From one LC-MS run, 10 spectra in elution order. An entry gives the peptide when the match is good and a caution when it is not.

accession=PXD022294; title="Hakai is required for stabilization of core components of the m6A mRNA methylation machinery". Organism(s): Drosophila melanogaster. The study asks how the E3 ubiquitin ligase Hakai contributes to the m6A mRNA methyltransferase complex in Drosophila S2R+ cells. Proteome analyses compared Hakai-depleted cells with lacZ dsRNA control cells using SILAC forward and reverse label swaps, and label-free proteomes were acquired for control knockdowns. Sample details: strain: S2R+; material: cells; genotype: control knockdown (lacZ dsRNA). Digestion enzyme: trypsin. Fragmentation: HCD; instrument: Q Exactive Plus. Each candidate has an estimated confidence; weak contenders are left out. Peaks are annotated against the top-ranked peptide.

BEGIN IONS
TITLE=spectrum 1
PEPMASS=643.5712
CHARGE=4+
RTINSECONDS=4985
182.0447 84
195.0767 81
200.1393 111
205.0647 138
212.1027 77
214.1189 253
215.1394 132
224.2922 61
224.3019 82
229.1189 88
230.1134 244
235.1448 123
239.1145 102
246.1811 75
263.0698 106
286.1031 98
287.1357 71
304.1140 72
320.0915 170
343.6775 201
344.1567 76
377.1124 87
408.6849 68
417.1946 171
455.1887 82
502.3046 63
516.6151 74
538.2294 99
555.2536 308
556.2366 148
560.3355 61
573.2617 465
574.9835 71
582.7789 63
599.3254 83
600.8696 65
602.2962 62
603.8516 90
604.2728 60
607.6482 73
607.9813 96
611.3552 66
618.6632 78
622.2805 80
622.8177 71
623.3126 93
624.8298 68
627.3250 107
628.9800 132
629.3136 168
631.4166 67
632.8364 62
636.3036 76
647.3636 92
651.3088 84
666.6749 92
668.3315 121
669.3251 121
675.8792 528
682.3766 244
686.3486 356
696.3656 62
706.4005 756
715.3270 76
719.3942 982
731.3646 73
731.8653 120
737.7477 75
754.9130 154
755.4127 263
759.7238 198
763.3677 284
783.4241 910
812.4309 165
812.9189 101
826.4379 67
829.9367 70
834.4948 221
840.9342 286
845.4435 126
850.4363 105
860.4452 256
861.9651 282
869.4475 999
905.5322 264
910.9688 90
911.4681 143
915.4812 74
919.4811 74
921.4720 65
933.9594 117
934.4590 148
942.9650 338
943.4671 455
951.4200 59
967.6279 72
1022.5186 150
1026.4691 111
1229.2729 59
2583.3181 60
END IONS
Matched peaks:
| m/z | ion |
|---|---|
| 869.4475 | y18++ |
| 719.3942 | y14++ |
| 783.4241 | y16++ |
| 706.4005 | y6 |
| 675.8792 | y13++ |
| 573.2617 | b6 |
| 943.4671 | y19++ 13C |
| 686.3486 | b7 |
| 942.9650 | y19++ |
| 555.2536 | b6-H2O |
| 840.9342 | y17++ |
| 905.5322 | y8 |
| 755.4127 | y15++ 13C |
| 860.4452 | y18-H2O++ |
| 230.1134 | b2 |
| 834.4948 | y7 |
| 320.0915 | internal M[Oxidation]GD |
| 629.3136 | y19+++ 13C |
| 754.9130 | y15++ |
| 934.4590 | y19-NH3++ |
| 556.2366 | b6-NH3 |
| 911.4681 | y19-CH4SO++ 13C |
| 205.0647 | internal M[Oxidation]G |
| 628.9800 | y19+++ |
| 215.1394 | internal TI |
| 668.3315 | b7-H2O |
| 669.3251 | b7-NH3 |
| 933.9594 | y19-H2O++ |
| 200.1393 | internal AK |
| 627.3250 | prec-CH4SO++++ |
| 666.6749 | y20+++ |
| 647.3636 | y12++ |
| 910.9688 | y19-CH4SO++ |
| 603.8516 | y11++ |
| 377.1124 | internal M[Oxidation]GDG |
| 212.1027 | b2-H2O |
| 344.1567 | internal GTNA |
| 287.1357 | b3 |
| 560.3355 | y10++ |
Leading candidate: TQGTNALM[Oxidation]GDGASGSSTIAKPSPHLR with an M+1 precursor (very strong, 99%)
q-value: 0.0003
Protein's organism: Drosophila melanogaster
Neutral mass: 2570.256 Da (M+1 peak)

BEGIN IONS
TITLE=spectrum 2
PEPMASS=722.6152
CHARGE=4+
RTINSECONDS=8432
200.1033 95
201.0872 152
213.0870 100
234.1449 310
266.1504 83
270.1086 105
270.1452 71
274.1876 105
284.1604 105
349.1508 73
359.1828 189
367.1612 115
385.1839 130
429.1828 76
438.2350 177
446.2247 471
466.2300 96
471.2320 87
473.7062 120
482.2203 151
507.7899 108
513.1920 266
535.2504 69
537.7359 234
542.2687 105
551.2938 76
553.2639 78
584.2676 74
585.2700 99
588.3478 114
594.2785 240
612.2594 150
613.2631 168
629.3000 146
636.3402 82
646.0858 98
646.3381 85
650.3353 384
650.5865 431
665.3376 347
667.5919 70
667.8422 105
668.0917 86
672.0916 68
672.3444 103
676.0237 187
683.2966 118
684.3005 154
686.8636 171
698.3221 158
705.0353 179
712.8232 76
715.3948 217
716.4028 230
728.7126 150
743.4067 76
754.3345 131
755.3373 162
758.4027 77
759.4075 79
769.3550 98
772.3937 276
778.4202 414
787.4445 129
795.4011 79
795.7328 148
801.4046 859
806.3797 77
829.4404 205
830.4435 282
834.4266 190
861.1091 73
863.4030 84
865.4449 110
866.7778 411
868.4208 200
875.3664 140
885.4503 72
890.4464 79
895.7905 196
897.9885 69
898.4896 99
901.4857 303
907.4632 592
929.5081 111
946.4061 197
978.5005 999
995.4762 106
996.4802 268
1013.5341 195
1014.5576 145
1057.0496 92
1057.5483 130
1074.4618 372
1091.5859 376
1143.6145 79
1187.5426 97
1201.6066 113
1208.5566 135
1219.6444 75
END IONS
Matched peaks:
| m/z | ion |
|---|---|
| 801.4046 | y22+++ |
| 650.5865 | y24++++ 13C |
| 866.7778 | y24+++ |
| 650.3353 | y24++++ |
| 901.4857 | y8 |
| 772.3937 | y21+++ |
| 716.4028 | y6 |
| 895.7905 | y25+++ |
| 1013.5341 | y18++ |
| 834.4266 | y23+++ |
| 676.0237 | y18+++ |
| 705.0353 | y19+++ |
| 686.8636 | y12++ |
| 755.3373 | b8-H2O |
| 684.3005 | b7-H2O |
| 201.0872 | b2 |
| 728.7126 | y20+++ |
| 1057.5483 | y19++ 13C |
| 787.4445 | y7 |
| 367.1612 | b4-H2O |
| 588.3478 | y5 |
| 1201.6066 | y22++ |
| 865.4449 | y15++ |
| 507.7899 | y9++ |
| 270.1086 | b3-H2O |
| 284.1604 | internal SPV |
| 274.1876 | y2 |
| 672.3444 | y25++++ 13C |
| 466.2300 | b5-H2O |
| 1057.0496 | y19++ |
| 863.4030 | b17-NH3++ |
| 266.1504 | internal SPV-H2O |
| 636.3402 | y11++ |
| 1143.6145 | y10 |
| 553.2639 | b6-H2O |
| 743.4067 | y13++ |
| 672.0916 | y25++++ |
Leading candidate: EASPVSMASPAKDELTQEINAQGEKVR with an M+2 precursor (very strong, 99%)
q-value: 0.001
Neutral mass: 2886.432 Da (M+2 peak)

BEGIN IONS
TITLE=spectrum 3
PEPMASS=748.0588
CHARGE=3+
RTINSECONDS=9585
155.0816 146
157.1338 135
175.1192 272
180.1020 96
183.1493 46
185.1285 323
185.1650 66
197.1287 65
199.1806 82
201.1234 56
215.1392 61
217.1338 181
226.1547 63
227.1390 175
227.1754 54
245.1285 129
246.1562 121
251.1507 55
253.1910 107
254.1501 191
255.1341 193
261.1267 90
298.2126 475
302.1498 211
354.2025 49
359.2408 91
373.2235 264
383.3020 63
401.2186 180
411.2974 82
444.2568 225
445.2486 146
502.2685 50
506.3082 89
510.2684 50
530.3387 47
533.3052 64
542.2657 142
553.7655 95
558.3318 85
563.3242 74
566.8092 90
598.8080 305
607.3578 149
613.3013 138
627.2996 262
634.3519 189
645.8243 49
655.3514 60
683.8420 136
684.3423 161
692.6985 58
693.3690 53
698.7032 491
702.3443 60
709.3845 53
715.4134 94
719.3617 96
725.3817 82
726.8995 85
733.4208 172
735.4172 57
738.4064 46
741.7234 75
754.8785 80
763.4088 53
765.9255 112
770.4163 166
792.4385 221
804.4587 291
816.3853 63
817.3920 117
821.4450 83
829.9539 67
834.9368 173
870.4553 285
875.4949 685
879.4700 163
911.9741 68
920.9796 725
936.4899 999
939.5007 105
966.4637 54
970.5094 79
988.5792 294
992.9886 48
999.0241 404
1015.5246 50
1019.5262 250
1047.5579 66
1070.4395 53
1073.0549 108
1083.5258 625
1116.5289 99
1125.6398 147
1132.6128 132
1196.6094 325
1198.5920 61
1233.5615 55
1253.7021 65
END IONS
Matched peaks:
| m/z | ion |
|---|---|
| 920.9796 | y18++ |
| 875.4949 | y9 |
| 698.7032 | y21+++ |
| 999.0241 | y20++ |
| 185.1285 | internal LA |
| 988.5792 | y10 |
| 804.4587 | y8 |
| 870.4553 | y17++ |
| 175.1192 | y1 |
| 373.2235 | a4 |
| 627.2996 | b12++ |
| 444.2568 | y4-H2O |
| 302.1498 | b3 |
| 254.1501 | internal PGV |
| 634.3519 | y6 |
| 217.1338 | a2 |
| 401.2186 | b4 |
| 834.9368 | y16++ |
| 733.4208 | y7 |
| 770.4163 | y15++ |
| 684.3423 | b7-H2O |
| 1125.6398 | y11 |
| 155.0816 | internal PG |
| 683.8420 | b13++ |
| 157.1338 | internal LA-CO |
| 245.1285 | b2 |
| 1116.5289 | b11 |
| 719.3617 | b14++ |
| 715.4134 | y7-H2O |
| 726.8995 | y14++ |
| 754.8785 | b15++ |
| 970.5094 | y19++ |
| 741.7234 | prec-H2O+++ |
| 563.3242 | y11++ |
| 911.9741 | y18-H2O++ |
| 1047.5579 | y21++ |
| 1253.7021 | y12 |
| 533.3052 | y5 |
| 702.3443 | b7 |
| 201.1234 | internal VT |
| 251.1507 | internal HL |
| 502.2685 | b5 |
Leading candidate: FPGVTAESAQQHLAAVTATVSR with an M+1 precursor (very strong, 99%)
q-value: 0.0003
Neutral mass: 2241.155 Da (M+1 peak)

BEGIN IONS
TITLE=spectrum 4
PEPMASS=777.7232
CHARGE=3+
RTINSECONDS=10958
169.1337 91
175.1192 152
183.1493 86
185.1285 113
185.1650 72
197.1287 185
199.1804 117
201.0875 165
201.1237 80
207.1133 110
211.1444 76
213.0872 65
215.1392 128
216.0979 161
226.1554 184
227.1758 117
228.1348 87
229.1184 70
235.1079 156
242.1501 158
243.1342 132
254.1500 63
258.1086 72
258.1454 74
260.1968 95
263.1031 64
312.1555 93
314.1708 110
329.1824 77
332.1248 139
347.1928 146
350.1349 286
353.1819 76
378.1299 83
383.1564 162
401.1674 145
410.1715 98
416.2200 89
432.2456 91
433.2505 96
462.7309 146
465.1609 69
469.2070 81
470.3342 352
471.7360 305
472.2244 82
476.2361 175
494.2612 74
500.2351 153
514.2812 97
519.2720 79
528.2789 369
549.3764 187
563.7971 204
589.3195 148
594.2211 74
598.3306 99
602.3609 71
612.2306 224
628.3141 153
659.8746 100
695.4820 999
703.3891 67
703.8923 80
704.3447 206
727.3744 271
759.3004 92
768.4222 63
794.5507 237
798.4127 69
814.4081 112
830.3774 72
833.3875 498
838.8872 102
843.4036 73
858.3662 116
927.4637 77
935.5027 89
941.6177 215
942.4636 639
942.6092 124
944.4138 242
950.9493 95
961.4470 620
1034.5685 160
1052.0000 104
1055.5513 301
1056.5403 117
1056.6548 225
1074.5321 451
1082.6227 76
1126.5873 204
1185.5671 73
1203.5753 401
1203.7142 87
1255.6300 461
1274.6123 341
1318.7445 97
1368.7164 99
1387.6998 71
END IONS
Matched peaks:
| m/z | ion |
|---|---|
| 942.4636 | b8 |
| 961.4470 | y8 |
| 833.3875 | y7 |
| 1255.6300 | b11 |
| 1074.5321 | y9 |
| 1203.5753 | y10 |
| 528.2789 | b9++ |
| 1274.6123 | y11 |
| 471.7360 | b8++ |
| 1055.5513 | b9 |
| 727.3744 | b6 |
| 944.4138 | y8-NH3 |
| 704.3447 | y6 |
| 563.7971 | b10++ |
| 1126.5873 | b10 |
| 476.2361 | y4 |
| 201.0875 | internal AE |
| 216.0979 | internal SQ |
| 242.1501 | internal QL |
| 500.2351 | internal EIQE |
| 628.3141 | b11++ |
| 589.3195 | y5 |
| 462.7309 | b8-H2O++ |
| 347.1928 | y3 |
| 243.1342 | internal EL |
| 215.1392 | internal EL-CO |
| 185.1285 | internal LA |
| 814.4081 | b7 |
| 314.1708 | internal LAE |
| 598.3306 | b5 |
| 1368.7164 | b12 |
| 472.2244 | y8-H2O++ |
| 201.1237 | internal DL-CO |
| 519.2720 | b9-H2O++ |
| 927.4637 | b16++ |
| 329.1824 | y3-H2O |
| 258.1454 | y2-H2O |
| 1185.5671 | y10-H2O |
| 258.1086 | internal QE |
| 1387.6998 | y12 |
| 229.1184 | internal DL |
Leading candidate: AQRELESQLAEIQEDLEAEK with an M+2 precursor (very strong, 99%)
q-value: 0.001
Neutral mass: 2330.148 Da (M+2 peak)

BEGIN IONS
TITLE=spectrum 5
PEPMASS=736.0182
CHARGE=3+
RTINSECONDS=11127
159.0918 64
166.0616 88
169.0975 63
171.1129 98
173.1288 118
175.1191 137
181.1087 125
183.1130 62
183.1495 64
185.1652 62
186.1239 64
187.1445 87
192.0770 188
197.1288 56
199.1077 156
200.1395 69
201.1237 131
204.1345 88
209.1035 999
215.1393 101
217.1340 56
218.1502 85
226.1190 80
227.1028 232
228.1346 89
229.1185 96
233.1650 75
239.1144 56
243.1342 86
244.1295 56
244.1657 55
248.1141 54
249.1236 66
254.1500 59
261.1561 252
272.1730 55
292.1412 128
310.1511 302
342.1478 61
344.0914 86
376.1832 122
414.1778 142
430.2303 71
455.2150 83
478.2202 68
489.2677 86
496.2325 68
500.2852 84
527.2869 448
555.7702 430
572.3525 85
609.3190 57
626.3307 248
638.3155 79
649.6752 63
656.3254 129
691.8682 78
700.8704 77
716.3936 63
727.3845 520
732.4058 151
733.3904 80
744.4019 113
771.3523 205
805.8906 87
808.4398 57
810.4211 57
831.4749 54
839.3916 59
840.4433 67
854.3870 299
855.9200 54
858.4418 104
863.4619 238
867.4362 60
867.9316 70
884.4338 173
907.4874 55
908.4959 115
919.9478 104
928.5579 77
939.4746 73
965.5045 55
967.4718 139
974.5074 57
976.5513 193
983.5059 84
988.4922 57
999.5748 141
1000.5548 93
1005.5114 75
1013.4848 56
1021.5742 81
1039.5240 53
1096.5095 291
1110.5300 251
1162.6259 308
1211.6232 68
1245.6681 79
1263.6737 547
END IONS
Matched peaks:
| m/z | ion |
|---|---|
| 527.2869 | y5 |
| 555.7702 | y10++ |
| 854.3870 | b6 |
| 1096.5095 | b8 |
| 1110.5300 | y10 |
| 626.3307 | b5 |
| 771.3523 | y7 |
| 884.4338 | y8 |
| 414.1778 | b3 |
| 967.4718 | b7 |
| 656.3254 | y6 |
| 204.1345 | y2 |
| 455.2150 | internal PELD |
| 638.3155 | y6-H2O |
| 939.4746 | a7 |
| 430.2303 | y4 |
| 249.1236 | a2 |
| 186.1239 | y2-H2O |
| 1013.4848 | y9 |
Leading candidate: [Acetyl]-AYHLVC[Nethylmaleimide]LEPELDEPPEGK (moderate, 65%)
Neutral mass: 2205.033 Da

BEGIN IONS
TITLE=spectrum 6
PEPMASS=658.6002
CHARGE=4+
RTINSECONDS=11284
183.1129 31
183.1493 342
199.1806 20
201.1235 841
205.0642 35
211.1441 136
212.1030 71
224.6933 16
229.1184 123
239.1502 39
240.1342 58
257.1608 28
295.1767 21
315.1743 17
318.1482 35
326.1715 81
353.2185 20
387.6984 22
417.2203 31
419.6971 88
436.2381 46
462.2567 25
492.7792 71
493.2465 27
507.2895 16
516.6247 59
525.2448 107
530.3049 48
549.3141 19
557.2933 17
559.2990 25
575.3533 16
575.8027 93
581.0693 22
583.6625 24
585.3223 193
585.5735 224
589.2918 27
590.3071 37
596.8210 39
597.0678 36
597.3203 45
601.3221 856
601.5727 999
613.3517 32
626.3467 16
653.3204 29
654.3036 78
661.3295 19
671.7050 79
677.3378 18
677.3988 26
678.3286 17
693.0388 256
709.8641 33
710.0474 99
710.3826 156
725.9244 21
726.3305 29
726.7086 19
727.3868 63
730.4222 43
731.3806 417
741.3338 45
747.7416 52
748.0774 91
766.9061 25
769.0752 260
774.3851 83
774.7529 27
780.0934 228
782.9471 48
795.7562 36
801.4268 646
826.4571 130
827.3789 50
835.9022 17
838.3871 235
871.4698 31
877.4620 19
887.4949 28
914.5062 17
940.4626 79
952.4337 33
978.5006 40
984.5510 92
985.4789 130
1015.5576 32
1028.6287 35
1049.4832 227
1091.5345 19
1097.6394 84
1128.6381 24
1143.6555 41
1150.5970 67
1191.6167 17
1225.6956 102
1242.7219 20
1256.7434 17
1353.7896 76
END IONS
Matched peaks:
| m/z | ion |
|---|---|
| 601.5727 | y21++++ 13C |
| 601.3221 | y21++++ |
| 201.1235 | a2 |
| 801.4268 | y21+++ |
| 731.3806 | y19+++ |
| 769.0752 | y20+++ |
| 693.0388 | y18+++ |
| 838.3871 | y8 |
| 1049.4832 | y10 |
| 985.4789 | y10-CH4SO |
| 229.1184 | b2 |
| 525.2448 | y10++ |
| 419.6971 | y8++ |
| 774.3851 | y8-CH4SO |
| 326.1715 | b3 |
| 654.3036 | y6 |
| 782.9471 | b13-NH3++ |
| 741.3338 | y7 |
| 590.3071 | y6-CH4SO |
| 709.8641 | y13++ |
| 952.4337 | y9 |
| 653.3204 | y12++ |
| 589.2918 | y11++ |
| 493.2465 | y10-CH4SO++ |
| 387.6984 | y8-CH4SO++ |
| 877.4620 | prec+++ |
| 677.3378 | y7-CH4SO |
| 557.2933 | y11-CH4SO++ |
Leading candidate: DIPIDFRIELIQKPNPSGAGFM[Oxidation]R with an M+1 precursor (very strong, 98%)
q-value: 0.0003
Neutral mass: 2630.372 Da (M+1 peak)

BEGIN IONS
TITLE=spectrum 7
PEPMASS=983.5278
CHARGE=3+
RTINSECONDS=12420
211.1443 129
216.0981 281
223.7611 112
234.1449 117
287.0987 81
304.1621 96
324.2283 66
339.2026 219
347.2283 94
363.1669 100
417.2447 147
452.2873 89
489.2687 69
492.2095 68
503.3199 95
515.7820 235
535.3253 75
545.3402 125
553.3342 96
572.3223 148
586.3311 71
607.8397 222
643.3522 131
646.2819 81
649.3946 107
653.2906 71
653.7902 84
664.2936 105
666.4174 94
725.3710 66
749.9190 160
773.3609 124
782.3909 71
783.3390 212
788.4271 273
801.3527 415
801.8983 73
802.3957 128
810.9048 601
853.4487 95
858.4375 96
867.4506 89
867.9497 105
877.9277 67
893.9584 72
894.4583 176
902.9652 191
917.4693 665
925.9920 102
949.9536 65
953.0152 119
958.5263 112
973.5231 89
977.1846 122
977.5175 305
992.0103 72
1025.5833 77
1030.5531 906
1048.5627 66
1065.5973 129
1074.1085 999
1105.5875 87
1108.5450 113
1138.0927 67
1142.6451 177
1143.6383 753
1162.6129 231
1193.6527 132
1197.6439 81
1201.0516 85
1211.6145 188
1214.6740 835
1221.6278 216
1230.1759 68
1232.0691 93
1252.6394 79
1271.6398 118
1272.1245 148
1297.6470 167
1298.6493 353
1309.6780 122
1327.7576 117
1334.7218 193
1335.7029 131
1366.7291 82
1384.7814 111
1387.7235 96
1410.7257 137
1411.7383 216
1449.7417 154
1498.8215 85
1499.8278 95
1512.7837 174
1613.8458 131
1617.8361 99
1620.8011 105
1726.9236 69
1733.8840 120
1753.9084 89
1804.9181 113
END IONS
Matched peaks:
| m/z | ion |
|---|---|
| 1074.1085 | y19++ |
| 1030.5531 | y8 |
| 1214.6740 | y10 |
| 1143.6383 | y9 |
| 917.4693 | y7 |
| 810.9048 | b15++ |
| 801.3527 | b7 |
| 977.5175 | prec-NH3+++ |
| 216.0981 | b2 |
| 788.4271 | y6 |
| 515.7820 | y8++ |
| 607.8397 | y10++ |
| 1221.6278 | b11 |
| 783.3390 | b7-H2O |
| 1334.7218 | b12 |
| 902.9652 | b17++ |
| 1142.6451 | y20++ |
| 894.4583 | b17-NH3++ |
| 749.9190 | y13++ |
| 1449.7417 | b13 |
| 572.3223 | y9++ |
| 417.2447 | y3 |
| 1613.8458 | y14 |
| 211.1443 | internal PI |
| 1065.5973 | y19-NH3++ |
| 802.3957 | b15-NH3++ |
| 545.3402 | y4 |
| 773.3609 | a7 |
| 977.1846 | prec-H2O+++ |
| 1733.8840 | b16 |
| 1327.7576 | y11 |
| 1804.9181 | b17 |
| 1108.5450 | b10 |
| 1384.7814 | y12 |
| 649.3946 | internal PPILID |
| 867.9497 | b16++ 13C |
| 1620.8011 | b15 |
| 664.2936 | b6 |
| 363.1669 | b3 |
| 858.4375 | b16-H2O++ |
| 304.1621 | y2 |
| 1499.8278 | y13 13C |
| 867.4506 | b16++ |
| 1498.8215 | y13 |
| 1366.7291 | y24++ |
| 1197.6439 | y10-NH3 |
| 646.2819 | b6-H2O |
| 287.0987 | internal DNG |
| 1025.5833 | y18++ |
| 801.8983 | b15-H2O++ |
| 893.9584 | b17-H2O++ |
| 782.3909 | b14++ |
| 1726.9236 | y15 |
| 492.2095 | b4 |
| 725.3710 | b13++ |
| 324.2283 | internal PIL |
Leading candidate: TNFEATHPPILIDNGLAILENEKIER with an M+1 precursor (very strong, 99%)
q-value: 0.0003
Protein's organism: Drosophila melanogaster
Neutral mass: 2947.562 Da (M+1 peak)

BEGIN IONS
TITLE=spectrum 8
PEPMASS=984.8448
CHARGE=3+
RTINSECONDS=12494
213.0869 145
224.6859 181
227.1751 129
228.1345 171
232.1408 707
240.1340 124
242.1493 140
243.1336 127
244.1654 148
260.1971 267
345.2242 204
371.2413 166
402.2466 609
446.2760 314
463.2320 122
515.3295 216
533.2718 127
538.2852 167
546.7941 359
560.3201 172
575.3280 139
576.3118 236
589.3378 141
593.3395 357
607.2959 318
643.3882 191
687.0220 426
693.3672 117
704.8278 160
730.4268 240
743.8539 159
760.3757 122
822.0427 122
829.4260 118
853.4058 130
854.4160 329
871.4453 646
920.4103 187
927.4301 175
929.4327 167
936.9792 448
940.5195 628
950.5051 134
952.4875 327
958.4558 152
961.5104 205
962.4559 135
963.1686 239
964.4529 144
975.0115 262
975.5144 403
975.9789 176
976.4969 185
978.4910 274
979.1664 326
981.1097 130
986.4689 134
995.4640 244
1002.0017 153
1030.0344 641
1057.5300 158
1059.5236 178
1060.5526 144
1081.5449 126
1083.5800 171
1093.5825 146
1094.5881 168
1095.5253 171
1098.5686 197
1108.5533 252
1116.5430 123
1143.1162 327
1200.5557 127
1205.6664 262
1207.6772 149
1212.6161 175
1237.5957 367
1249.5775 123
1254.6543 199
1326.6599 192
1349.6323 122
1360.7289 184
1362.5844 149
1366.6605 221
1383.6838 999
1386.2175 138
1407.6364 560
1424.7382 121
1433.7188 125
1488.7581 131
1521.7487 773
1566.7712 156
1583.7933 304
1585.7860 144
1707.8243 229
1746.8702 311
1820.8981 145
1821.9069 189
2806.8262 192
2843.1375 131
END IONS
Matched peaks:
| m/z | ion |
|---|---|
| 1383.6838 | y12 |
| 232.1408 | y2 |
| 871.4453 | y7 |
| 402.2466 | y4 |
| 546.7941 | b10++ |
| 593.3395 | b5 |
| 854.4160 | y7-NH3 |
| 1746.8702 | y15 |
| 1583.7933 | y14 |
| 1205.6664 | b11 |
| 576.3118 | b5-NH3 |
| 1366.6605 | y12-NH3 |
| 515.3295 | y5 |
| 345.2242 | y3 |
| 1098.5686 | y9 |
| 1326.6599 | y11 |
| 643.3882 | y6 |
| 975.9789 | b18-NH3++ |
| 1212.6161 | y10 |
| 228.1345 | internal GIG |
| 538.2852 | b10-NH3++ |
| 1566.7712 | y14-NH3 |
| 575.3280 | b5-H2O |
| 1081.5449 | y9-NH3 |
| 463.2320 | b4-NH3 |
Leading candidate: QHTLILTNNGLYSLGNNNLC[Nethylmaleimide]QLGIGR with an M+1 precursor (very strong, 99%)
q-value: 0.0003
Neutral mass: 2951.513 Da (M+1 peak)

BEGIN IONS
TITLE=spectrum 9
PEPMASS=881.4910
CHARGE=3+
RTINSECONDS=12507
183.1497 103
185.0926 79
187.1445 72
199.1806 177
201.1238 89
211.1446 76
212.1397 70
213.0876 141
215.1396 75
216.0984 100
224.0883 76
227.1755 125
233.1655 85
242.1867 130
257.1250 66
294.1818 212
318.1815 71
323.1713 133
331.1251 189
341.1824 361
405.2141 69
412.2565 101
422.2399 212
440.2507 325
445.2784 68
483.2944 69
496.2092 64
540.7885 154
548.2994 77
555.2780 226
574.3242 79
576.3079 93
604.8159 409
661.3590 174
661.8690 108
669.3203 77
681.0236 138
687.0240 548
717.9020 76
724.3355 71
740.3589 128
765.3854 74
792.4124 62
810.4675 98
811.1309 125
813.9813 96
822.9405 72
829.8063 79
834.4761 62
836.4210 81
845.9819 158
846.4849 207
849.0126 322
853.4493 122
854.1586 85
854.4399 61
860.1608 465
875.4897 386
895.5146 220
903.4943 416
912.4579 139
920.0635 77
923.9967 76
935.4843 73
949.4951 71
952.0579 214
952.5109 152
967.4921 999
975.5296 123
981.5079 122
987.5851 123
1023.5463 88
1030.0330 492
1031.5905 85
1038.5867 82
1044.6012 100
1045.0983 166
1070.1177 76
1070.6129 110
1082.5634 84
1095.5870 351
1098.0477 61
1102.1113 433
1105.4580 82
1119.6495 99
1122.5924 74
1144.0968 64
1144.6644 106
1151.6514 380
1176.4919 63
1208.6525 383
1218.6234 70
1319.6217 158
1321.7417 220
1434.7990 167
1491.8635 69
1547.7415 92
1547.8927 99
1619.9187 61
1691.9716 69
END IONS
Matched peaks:
| m/z | ion |
|---|---|
| 967.4921 | y8 |
| 860.1608 | prec-CH4SO+++ |
| 1102.1113 | y21++ |
| 903.4943 | y8-CH4SO |
| 604.8159 | b13++ |
| 875.4897 | prec-H2O+++ |
| 1151.6514 | y22++ |
| 341.1824 | b3 |
| 1095.5870 | y9 |
| 440.2507 | b4 |
| 555.2780 | b5 |
| 1321.7417 | prec++ |
| 895.5146 | y17++ |
| 952.0579 | y18++ |
| 294.1818 | y2 |
| 422.2399 | y3 |
| 846.4849 | y16++ 13C |
| 199.1806 | internal LI-CO |
| 661.3590 | b14++ |
| 1434.7990 | b15 |
| 1045.0983 | y20++ 13C |
| 845.9819 | y16++ |
| 540.7885 | b11++ |
| 952.5109 | b9 |
| 213.0876 | b2 |
| 323.1713 | b3-H2O |
| 242.1867 | internal LK |
| 740.3589 | b7 |
| 227.1755 | internal LI |
| 987.5851 | y19++ |
| 853.4493 | b8 |
| 1070.6129 | y21-CH4SO++ 13C |
| 412.2565 | a4 |
| 1044.6012 | y20++ |
| 1119.6495 | y22-CH4SO++ |
| 1547.8927 | b16 |
| 810.4675 | y15++ |
| 813.9813 | y16-CH4SO++ |
| 576.3079 | b12++ |
| 201.1238 | internal SL |
| 1023.5463 | b10 |
| 1031.5905 | y9-CH4SO |
| 836.4210 | b8-NH3 |
| 185.0926 | a2 |
| 829.8063 | y24+++ |
| 548.2994 | y9++ |
| 669.3203 | b6 |
| 920.0635 | y18-CH4SO++ |
| 1070.1177 | y21-CH4SO++ |
| 717.9020 | b15++ |
| 935.4843 | b9-NH3 |
| 1491.8635 | y13 |
| 405.2141 | y3-NH3 |
| 257.1250 | internal AGAG |
| 1619.9187 | y15 |
Leading candidate: [Delta:H(2)C(2)]-EGKVDNALVAGAGLILKPTM[Oxidation]SLQFK (moderate, 80%)
Neutral mass: 2641.451 Da

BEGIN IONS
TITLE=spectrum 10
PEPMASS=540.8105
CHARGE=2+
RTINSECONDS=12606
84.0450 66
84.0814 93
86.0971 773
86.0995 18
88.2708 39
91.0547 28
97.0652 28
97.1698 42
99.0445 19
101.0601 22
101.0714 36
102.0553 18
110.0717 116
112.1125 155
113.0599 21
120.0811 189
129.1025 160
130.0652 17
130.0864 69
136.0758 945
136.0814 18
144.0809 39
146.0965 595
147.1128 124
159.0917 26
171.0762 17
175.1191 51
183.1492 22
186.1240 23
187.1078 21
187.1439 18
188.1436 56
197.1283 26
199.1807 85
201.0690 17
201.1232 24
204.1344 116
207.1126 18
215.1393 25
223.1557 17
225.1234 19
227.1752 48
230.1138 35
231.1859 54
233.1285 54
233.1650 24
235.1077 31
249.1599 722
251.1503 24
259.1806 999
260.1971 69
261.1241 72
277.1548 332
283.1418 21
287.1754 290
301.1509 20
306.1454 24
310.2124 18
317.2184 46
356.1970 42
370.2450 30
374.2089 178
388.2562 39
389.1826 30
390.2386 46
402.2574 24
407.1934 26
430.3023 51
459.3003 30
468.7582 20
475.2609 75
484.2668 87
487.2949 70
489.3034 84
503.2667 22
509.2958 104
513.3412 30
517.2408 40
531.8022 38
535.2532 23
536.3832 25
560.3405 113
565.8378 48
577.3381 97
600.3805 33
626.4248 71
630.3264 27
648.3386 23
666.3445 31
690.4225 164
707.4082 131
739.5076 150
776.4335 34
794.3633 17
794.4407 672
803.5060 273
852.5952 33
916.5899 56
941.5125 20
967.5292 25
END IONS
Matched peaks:
| m/z | ion |
|---|---|
| 259.1806 | a2 |
| 86.0971 | immonium L/I |
| 794.4407 | y7 |
| 287.1754 | b2 |
| 120.0811 | immonium F |
| 374.2089 | b3 |
| 129.1025 | y1-H2O |
| 112.1125 | a1 |
| 707.4082 | y6 |
| 147.1128 | y1 |
| 560.3405 | y5 |
| 84.0814 | immonium K-NH3 |
| 489.3034 | y4 |
| 130.0864 | y1-NH3 |
| 260.1971 | y2 |
| 84.0450 | immonium Q-NH3 |
| 356.1970 | b3-H2O |
| 388.2562 | y3 |
| 531.8022 | prec-H2O++ |
| 101.0714 | immonium Q |
| 776.4335 | y7-H2O |
| 370.2450 | y3-H2O |
| 407.1934 | internal SFAT |
| 306.1454 | internal SFA |
| 503.2667 | b4-H2O |
| 283.1418 | internal ATQ-H2O |
| 941.5125 | y8 |
| 301.1509 | internal ATQ |
Leading candidate: [Delta:H(2)C(2)]-IFSFATQLK (moderate, 70%)
Neutral mass: 1079.606 Da